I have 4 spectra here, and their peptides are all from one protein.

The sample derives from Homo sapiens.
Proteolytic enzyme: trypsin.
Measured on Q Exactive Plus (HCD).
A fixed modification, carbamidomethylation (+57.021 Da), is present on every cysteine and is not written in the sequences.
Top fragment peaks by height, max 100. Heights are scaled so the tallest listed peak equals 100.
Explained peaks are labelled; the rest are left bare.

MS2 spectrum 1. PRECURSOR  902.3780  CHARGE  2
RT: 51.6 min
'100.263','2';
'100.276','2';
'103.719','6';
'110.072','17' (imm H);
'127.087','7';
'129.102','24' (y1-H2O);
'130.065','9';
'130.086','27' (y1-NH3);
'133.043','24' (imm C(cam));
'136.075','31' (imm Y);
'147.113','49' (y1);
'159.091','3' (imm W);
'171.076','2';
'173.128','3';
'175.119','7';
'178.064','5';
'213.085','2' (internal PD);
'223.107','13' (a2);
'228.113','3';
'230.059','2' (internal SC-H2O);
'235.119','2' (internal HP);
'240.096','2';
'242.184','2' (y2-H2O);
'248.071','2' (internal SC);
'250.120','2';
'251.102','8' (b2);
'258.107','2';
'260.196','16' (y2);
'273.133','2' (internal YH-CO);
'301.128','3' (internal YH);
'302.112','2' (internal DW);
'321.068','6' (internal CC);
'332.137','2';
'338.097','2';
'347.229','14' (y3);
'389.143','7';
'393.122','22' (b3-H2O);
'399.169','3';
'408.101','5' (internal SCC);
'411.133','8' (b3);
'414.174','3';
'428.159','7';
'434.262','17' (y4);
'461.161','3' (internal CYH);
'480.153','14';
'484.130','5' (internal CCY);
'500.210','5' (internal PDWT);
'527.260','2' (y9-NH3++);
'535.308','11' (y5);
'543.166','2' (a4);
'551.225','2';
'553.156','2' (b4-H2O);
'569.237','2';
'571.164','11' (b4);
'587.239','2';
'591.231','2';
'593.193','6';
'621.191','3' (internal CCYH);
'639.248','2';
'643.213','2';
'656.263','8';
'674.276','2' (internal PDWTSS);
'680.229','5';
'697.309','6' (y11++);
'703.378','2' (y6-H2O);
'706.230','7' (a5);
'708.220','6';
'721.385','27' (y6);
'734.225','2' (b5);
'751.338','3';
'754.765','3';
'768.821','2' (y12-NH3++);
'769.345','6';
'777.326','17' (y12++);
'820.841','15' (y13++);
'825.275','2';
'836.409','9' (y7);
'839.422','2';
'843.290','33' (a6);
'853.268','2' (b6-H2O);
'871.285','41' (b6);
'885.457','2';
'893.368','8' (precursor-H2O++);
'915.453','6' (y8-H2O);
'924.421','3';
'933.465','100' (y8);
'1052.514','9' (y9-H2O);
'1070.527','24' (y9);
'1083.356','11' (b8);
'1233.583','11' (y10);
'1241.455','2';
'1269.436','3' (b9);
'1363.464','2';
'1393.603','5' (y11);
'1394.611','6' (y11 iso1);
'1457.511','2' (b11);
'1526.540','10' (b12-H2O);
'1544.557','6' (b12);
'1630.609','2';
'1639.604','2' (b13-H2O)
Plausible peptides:
1. YSCCYHPDWTSSIK 99%

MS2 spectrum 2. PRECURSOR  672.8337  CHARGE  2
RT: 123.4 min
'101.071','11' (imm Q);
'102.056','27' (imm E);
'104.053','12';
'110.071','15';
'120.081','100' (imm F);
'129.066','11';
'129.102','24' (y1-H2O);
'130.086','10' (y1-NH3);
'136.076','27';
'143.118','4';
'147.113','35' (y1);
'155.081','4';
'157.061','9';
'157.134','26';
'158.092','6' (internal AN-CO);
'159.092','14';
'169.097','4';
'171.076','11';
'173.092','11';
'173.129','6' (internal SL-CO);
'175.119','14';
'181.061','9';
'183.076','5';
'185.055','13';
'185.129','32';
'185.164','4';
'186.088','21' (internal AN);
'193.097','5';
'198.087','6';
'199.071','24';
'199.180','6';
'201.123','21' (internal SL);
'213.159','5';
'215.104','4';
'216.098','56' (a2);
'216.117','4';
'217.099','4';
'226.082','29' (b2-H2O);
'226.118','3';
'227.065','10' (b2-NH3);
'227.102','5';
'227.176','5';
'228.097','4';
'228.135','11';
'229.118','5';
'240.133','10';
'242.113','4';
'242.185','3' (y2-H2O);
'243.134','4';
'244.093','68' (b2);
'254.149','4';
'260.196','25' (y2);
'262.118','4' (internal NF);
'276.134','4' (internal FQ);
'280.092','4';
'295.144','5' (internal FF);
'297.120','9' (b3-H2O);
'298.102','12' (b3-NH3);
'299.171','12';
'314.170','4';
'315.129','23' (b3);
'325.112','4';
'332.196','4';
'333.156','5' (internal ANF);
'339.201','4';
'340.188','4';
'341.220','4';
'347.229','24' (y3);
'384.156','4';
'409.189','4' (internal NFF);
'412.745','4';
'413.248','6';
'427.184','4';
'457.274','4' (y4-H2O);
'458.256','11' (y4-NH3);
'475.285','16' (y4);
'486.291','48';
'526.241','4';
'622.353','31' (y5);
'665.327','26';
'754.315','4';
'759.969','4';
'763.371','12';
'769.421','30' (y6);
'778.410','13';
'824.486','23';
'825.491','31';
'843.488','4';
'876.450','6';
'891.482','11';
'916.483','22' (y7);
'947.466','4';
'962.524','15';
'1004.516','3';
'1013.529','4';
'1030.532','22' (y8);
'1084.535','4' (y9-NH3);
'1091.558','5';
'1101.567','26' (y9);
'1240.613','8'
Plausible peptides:
1. NEANFFFQSLK 99%

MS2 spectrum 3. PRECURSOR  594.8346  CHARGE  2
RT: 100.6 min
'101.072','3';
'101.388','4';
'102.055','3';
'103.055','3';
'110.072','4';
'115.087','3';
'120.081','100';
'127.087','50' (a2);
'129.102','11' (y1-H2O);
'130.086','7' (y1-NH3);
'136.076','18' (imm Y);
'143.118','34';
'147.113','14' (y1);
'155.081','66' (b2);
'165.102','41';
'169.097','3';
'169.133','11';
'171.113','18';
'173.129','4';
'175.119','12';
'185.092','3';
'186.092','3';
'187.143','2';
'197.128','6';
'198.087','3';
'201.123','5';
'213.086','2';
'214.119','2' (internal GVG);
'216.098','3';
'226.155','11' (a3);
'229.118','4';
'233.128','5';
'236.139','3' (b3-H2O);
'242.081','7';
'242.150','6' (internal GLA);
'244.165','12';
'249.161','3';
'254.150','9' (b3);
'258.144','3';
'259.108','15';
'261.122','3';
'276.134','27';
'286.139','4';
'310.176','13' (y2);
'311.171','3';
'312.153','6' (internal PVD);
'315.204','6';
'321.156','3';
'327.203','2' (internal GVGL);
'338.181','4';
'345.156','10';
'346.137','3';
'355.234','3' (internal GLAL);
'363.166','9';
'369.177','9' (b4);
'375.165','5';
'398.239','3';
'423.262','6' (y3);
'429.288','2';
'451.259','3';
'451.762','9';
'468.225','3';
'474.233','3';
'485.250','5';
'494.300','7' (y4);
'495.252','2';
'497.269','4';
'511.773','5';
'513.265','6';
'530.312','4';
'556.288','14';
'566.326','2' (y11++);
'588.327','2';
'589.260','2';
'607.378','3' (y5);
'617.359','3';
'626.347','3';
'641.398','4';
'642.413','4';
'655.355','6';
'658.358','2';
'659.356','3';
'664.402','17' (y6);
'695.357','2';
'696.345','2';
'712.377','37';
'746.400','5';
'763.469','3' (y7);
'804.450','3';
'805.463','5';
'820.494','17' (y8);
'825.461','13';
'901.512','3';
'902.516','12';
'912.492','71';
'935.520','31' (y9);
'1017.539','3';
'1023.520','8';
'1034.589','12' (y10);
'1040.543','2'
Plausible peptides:
1. GPVDGVGLALYK 99%

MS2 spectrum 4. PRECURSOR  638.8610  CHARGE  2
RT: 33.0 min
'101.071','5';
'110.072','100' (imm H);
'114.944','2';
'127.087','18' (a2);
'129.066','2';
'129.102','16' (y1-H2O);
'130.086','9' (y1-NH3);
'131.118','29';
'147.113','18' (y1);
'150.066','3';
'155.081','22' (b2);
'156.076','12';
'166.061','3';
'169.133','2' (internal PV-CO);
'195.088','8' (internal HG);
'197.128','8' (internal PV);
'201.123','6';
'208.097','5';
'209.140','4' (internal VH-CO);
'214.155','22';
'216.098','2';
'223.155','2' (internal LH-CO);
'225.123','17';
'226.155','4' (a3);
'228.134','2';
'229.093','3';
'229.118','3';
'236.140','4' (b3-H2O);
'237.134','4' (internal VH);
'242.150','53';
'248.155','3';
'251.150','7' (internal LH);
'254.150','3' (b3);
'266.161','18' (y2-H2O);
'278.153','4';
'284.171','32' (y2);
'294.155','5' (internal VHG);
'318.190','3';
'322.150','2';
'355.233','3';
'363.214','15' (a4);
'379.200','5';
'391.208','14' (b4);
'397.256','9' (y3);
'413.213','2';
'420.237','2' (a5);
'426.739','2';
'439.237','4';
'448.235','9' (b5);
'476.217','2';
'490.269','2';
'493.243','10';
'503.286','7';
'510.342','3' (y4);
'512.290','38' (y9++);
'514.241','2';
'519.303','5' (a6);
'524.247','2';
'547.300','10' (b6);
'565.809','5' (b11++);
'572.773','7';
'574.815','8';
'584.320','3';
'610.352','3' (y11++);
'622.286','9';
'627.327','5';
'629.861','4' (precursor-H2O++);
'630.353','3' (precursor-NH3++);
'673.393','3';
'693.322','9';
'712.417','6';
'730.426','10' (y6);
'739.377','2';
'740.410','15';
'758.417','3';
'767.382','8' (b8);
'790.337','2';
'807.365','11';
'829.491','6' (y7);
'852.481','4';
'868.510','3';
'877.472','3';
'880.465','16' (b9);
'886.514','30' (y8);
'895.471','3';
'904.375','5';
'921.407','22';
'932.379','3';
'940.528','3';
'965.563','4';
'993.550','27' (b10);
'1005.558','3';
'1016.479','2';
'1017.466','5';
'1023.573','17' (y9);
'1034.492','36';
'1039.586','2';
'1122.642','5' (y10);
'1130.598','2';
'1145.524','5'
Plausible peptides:
1. GPVHGVGYILHK 99%

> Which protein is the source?
Immunoglobulin superfamily member 1 (IGSF1, Q8N6C5).

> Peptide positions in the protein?
NEANFFFQSLK (277-287), GPVDGVGLALYK (345-356), GPVHGVGYILHK (993-1004), YSCCYHPDWTSSIK (1036-1049).

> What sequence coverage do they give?
Residues covered: 49; residues in the protein: 1336; coverage: 4%.